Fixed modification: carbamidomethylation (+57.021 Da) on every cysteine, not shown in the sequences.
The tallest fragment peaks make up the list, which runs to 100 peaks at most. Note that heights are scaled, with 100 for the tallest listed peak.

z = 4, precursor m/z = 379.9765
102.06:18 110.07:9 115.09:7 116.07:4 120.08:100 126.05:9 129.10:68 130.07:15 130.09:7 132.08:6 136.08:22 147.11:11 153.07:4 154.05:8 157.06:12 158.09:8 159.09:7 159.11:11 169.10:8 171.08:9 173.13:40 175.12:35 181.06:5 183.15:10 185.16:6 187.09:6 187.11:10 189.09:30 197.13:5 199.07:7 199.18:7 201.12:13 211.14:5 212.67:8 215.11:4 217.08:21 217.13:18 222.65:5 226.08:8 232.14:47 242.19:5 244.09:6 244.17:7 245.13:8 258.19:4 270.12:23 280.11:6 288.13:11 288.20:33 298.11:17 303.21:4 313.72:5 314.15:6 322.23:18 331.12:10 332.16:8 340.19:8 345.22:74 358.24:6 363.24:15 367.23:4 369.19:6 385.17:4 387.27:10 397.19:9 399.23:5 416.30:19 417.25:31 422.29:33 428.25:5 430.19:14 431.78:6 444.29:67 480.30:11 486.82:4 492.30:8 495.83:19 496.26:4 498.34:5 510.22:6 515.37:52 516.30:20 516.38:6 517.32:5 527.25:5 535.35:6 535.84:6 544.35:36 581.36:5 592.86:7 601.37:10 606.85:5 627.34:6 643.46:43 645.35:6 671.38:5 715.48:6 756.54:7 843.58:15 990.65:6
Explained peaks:
| m/z | ion |
|---|---|
| 102.06 | E immonium |
| 120.08 | F immonium |
| 129.10 | y1-H2O |
| 130.09 | y1-NH3 |
| 147.11 | y1 |
| 159.11 | a2 |
| 169.10 | b2-H2O |
| 187.11 | b2 |
| 258.19 | y4++ |
| 303.21 | y2 |
| 313.72 | y5-NH3++ |
| 314.15 | internal-PFS-H2O |
| 322.23 | y5++ |
| 331.12 | internal-SEN |
| 332.16 | internal-PFS |
| 363.24 | y9+++ |
| 416.30 | y3 |
| 422.29 | y7++ |
| 430.19 | b4 |
| 486.82 | y8-H2O++ |
| 495.83 | y8++ |
| 498.34 | y4-NH3 |
| 510.22 | b5-NH3 |
| 515.37 | y4 |
| 527.25 | b5 |
| 535.35 | y9-H2O++ |
| 535.84 | y9-NH3++ |
| 544.35 | y9++ |
| 592.86 | y10-NH3++ |
| 601.37 | y10++ |
| 643.46 | y5 |
| 756.54 | y6 |
| 843.58 | y7 |
| 990.65 | y8 |
Putative peptide: VSENPFSIKVIRK, probability 99%
Chemical formula: C69H117N19O19 | Precursor error: -0.3 ppm | Explained intensity: 42% | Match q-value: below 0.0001 | Protein match: Sucrase-isomaltase, intestinal (Sis, F8VQM5) | Residues: 184-196 | Organism: Mus musculus | Measured neutral mass: 1515.877 Da

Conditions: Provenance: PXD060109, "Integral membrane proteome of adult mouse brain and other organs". The analysed material came from Mus musculus. Experimental condition: genotype: wild type; material: intestine; extract: integral membrane fraction (carbonate-extracted); time: adult. Digestion: trypsin.